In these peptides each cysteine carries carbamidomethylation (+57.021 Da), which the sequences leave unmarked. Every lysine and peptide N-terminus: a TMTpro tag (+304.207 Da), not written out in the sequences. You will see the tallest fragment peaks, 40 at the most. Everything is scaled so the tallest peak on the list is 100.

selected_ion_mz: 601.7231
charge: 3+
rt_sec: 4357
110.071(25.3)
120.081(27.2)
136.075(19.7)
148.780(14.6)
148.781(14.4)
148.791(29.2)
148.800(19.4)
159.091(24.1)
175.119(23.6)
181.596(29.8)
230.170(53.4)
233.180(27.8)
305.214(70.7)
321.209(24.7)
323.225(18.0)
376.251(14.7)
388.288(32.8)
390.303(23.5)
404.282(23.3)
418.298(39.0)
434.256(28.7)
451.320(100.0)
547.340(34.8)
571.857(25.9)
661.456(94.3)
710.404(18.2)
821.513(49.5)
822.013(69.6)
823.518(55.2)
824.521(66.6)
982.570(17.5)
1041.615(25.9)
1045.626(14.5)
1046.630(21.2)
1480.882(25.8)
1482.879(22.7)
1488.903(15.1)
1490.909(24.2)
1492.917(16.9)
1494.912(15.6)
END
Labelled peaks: y1 +K 451.320, y3 +PI 661.456, b1 +L 418.298, b2 +E 547.340, b3 +Y 710.404, b4^2 +K 571.857, a1 390.303, imm. Y 136.075, cleaved tag 305.214
Candidate peptides:
1. LEYKPIK	0.95
Calculated mass: 1802.1487 Da
Explained intensity: 33%
Neutral mass: 1802.147 Da

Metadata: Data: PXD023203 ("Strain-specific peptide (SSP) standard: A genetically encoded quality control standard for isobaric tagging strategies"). This one is from Mus musculus. A TMTpro 16-plex reference sample built from liver proteomes of eight genetically divergent mouse strains serves as a standard to measure reporter-ion interference, using peptides carrying strain-specific missense variants. The same mixed standard was injected in triplicate with three acquisition methods (high-resolution MS2, SPS-MS3, real-time-search MS3), each with and without FAIMS ion mobility. Recorded for this sample: material: liver; mixed channels: liver from 8 mouse strains (129S1/SvImJ, A/J, C57BL/6J, CAST/EiJ, NOD/ShiLtJ, NZO/HlLtJ, PWK/PhJ, WSB/EiJ). Proteins were cut into peptides with trypsin. Instrument: Orbitrap Eclipse; fragmentation: HCD.